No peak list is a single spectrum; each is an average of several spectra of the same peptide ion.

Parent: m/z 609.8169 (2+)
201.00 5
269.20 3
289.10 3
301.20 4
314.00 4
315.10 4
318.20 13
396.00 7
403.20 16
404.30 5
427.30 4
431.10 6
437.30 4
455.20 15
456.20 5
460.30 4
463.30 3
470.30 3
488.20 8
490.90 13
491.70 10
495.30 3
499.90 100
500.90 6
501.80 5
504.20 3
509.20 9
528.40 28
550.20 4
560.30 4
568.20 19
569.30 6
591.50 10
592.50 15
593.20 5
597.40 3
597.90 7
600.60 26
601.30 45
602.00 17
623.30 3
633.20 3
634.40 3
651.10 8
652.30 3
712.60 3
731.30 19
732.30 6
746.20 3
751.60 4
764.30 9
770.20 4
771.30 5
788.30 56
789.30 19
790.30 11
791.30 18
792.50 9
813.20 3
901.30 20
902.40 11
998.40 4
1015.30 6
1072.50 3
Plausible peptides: {"YGPLGYIHNGK": 0.99}
Modified residues: none
Theoretical neutral mass: 1217.6193 Da
Bonds covered: 8 of 10
From protein: L-asparaginase 2 (ansB, P00805)
Protein positions: 198-208
Stretches of unproven order: P3-L4, H8-N9
Peak identities: {"y3 or b3": 318.20, "a4": 403.20, "b4": 431.10, "y4": 455.20, "y4 isotope": 456.20, "b5-H2O": 470.30, "b5": 488.20, "y9²⁺": 499.90, "y10²⁺": 528.40, "y5": 568.20, "y5 isotope": 569.30, "precursor-H2O²⁺": 600.60, "b6-H2O": 633.20, "b6": 651.10, "y6": 731.30, "y6 isotope": 732.30, "b7-H2O": 746.20, "b7": 764.30, "y7-NH3": 771.30, "y7": 788.30, "y7 isotope": 789.30, "y8 or b8": 901.30, "b9": 1015.30, "b10": 1072.50}

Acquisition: The sample was prepared from Escherichia coli. The method of fragmentation was CID. Fragments were measured at unit resolution, so match them within 0.5 m/z.